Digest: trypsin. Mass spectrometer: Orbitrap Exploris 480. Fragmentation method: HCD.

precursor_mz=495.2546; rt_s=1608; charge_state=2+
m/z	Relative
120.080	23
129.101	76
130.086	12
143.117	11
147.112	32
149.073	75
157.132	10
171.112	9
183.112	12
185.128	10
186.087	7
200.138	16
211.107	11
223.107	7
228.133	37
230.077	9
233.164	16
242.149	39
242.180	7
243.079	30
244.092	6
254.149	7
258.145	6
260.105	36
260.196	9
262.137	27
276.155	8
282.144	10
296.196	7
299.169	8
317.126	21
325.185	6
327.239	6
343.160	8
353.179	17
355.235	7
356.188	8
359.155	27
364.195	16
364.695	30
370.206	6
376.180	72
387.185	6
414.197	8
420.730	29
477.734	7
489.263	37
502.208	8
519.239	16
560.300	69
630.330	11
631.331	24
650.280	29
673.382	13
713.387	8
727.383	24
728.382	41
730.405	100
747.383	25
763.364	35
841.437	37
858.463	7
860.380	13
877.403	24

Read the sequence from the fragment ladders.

A neutral mass of 988.495 Da follows from the precursor at m/z 495.2546 with charge 2+.

y series, C-terminal end first, starting from the mass of water plus a proton (19.018):
y1 147.112: +128.094 = K
y2 262.137: +115.025 = D
y3 376.180: +114.043 = N
y4 489.263: +113.083 = L/I
y5 560.300: +71.037 = A
y6 673.382: +113.082 = L/I
y7 730.405: +57.023 = G
y8 858.463: +128.058 = Q
Step from the final y ion to the whole peptide (MH+): 131.04 = M

b series, N-terminal residue first, counted from a proton (1.007):
b2 260.105: +259.098 = a gap, perhaps C(+57.02) + V, or M + Q
b3 317.126: +57.021 = G

MQGIAINDK matches; calculated mass 988.501 Da. These steps cannot tell L from I.

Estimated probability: 0.99
Interpreted peaks:
129.101 y_1-H2O
130.086 y_1-NH3
143.117 int. GI-CO
147.112 y_1
157.132 int. IA-CO
171.112 int. GI
185.128 int. IA
186.087 int. QG
200.138 int. IN-CO
228.133 int. IN
230.077 int. ND
242.149 int. GIA
243.079 b_2-NH3
260.105 b_2
262.137 y_2
299.169 int. QGI
317.126 b_3
343.160 int. IND
355.235 int. GIAI
359.155 y_3-NH3
370.206 int. QGIA
376.180 y_3
414.197 int. AIND
420.730 y_8-H2O++
489.263 y_4
560.300 y_5
673.382 y_6
730.405 y_7
841.437 y_8-NH3
858.463 y_8